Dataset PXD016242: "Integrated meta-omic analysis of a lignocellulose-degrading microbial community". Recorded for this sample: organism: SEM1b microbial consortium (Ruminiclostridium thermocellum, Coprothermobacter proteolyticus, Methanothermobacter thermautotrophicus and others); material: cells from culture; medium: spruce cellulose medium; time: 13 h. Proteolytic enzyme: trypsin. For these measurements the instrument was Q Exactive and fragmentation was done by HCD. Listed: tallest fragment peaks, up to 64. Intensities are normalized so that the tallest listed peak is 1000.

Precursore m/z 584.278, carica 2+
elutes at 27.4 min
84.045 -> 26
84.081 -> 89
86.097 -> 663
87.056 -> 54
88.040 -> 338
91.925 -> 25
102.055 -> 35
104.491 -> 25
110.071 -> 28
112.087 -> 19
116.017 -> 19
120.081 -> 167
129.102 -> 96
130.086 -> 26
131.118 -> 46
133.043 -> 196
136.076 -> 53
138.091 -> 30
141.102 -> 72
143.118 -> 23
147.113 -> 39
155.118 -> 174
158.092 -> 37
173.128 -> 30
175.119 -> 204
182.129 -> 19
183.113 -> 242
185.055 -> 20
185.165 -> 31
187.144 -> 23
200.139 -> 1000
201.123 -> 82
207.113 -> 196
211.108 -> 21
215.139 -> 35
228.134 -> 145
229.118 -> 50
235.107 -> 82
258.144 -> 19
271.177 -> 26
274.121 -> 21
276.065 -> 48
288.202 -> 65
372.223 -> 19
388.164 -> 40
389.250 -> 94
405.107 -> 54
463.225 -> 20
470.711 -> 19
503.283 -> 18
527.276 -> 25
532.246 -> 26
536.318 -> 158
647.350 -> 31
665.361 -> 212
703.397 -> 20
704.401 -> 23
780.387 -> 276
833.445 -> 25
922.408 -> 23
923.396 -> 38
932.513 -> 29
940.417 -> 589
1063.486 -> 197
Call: NLC(cam)DEFTLR, probability 99%
Calculated monoisotopic mass: 1166.5390 Da | Backbone bonds with an ion: 7 of 8 | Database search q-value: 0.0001 | Protein: Uncharacterized protein (Cthe_1212, A3DER5) | Protein positions: 247-255 | Taxon: Acetivibrio thermocellus | Observed mass: 1166.541 Da
Interpreted peaks: a2 at 200.139 | immonium L/I at 86.097 | y7 at 940.417 | immonium D at 88.040 | y6 at 780.387 | y5 at 665.361 | y1 at 175.119 | immonium C(cam) at 133.043 | immonium F at 120.081 | y4 at 536.318 | b2 at 228.134 | y3 at 389.250 | y2 at 288.202 | internal C(cam)DE at 405.107 | a1 at 87.056 | internal C(cam)D at 276.065 | b3 at 388.164 | y7-NH3 at 923.396 | y1-NH3 at 158.092 | internal TL at 215.139 | immonium E at 102.055 | y5-H2O at 647.350 | y2-NH3 at 271.177 | immonium E-H2O at 84.045 | internal TL-CO at 187.144 | y7-H2O at 922.408 | internal LC(cam) at 274.121 | b2-NH3 at 211.108 | y3-NH3 at 372.223 | y7^2+ at 470.711 | immonium R-NH3 at 112.087